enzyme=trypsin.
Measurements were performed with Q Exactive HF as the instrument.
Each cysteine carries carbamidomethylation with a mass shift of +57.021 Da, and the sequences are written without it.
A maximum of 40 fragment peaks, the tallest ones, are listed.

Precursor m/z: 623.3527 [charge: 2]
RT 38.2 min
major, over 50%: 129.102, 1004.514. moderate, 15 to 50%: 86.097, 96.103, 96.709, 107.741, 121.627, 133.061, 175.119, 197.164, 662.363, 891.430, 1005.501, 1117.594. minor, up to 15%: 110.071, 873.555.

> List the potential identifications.
KLLNDAMTLAR, firm, 99%

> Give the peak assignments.
175.119 y1, 662.363 y6, 891.430 y8, 1004.514 y9, 1117.594 y10, 86.097 imm L/I

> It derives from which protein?
Uncharacterized protein (ASPBRDRAFT_119451, A0A1L9USW0), residues 147 to 157.

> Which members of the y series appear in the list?
y1, y6, y8, y9 and y10.

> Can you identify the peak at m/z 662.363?
That peak, m/z 662.363, is y6: the last 6 residues (AMTLAR), charge 1+.